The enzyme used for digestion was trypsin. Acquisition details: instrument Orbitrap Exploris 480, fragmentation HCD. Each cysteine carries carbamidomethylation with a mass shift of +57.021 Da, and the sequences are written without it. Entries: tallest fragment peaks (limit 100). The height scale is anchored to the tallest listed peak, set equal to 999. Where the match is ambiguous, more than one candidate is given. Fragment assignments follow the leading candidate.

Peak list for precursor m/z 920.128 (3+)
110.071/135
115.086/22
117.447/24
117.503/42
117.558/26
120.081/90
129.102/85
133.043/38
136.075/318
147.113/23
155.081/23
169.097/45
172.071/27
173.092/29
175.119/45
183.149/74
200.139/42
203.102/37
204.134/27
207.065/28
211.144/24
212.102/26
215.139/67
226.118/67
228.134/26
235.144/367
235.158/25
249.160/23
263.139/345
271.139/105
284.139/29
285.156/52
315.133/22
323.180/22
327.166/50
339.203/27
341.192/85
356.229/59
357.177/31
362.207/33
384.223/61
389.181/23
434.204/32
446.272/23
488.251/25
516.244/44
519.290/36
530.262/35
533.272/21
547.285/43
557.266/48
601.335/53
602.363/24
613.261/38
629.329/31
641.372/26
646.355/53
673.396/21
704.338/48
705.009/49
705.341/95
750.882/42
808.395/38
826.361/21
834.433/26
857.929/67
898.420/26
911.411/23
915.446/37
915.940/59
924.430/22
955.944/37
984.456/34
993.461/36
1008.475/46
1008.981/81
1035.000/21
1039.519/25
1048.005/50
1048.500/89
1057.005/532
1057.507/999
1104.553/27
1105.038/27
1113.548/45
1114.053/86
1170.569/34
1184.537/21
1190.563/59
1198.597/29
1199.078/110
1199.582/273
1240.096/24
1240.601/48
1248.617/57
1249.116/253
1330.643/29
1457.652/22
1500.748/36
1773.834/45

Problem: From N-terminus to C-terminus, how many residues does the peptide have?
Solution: 24 residues.

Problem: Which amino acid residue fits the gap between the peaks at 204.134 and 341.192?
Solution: Observed 137.058, residue mass 137.059, matched to histidine (H).

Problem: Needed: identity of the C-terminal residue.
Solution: K, that is, lysine.

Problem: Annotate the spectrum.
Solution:
110.071 → immonium H
120.081 → immonium F
129.102 → y1-H2O+
136.075 → immonium Y
147.113 → y1+
172.071 → internal GN
183.149 → internal LP-CO
200.139 → internal NL-CO
204.134 → y2+
211.144 → internal LP
228.134 → internal NL
235.144 → a2+
263.139 → b2+
271.139 → internal VGN
284.139 → internal PW
285.156 → internal GNL
323.180 → y3-H2O+
341.192 → y3+
357.177 → internal EQV
362.207 → b3+
384.223 → internal VGNL
434.204 → internal YVGN
516.244 → b5-NH3+
533.272 → b5+
557.266 → y5+
613.261 → internal PWDVD
629.329 → b6-NH3+
646.355 → b6+
704.338 → y6+
750.882 → y13++
808.395 → y14++
857.929 → y15++
915.446 → y16++
915.940 → y16++ iso1
1008.475 → y17++
1008.981 → y17++ iso1
1048.005 → y18-H2O++
1048.500 → y18-NH3++
1057.005 → y18++
1057.507 → y18++ iso1
1104.553 → y19-H2O++
1105.038 → y19-NH3++
1113.548 → y19++
1114.053 → y19++ iso1
1170.569 → y20++
1190.563 → y21-NH3++
1199.078 → y21++
1199.582 → y21++ iso1
1240.096 → y22-NH3++
1240.601 → b11-H2O+
1248.617 → y22++
1500.748 → y13+

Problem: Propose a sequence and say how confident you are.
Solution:
1. VYVGNLPWDVDNGRLEQVFSEHGK | firm

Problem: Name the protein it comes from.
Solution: RRM domain-containing protein (HID58_001451, A0ABQ8EJL5, Brassica napus), residues 269 to 292; number of other genes with the same peptide: 10.

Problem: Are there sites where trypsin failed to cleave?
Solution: 1 missed: after R14.

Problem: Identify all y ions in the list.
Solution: y1, y2, y3, y5, y6, y13, y14, y15, y16, y17, y18, y19, y20, y21 and y22.

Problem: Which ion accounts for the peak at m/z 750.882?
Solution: The peak at m/z 750.882 is y13++: the last 13 residues (NGRLEQVFSEHGK), charge 2+.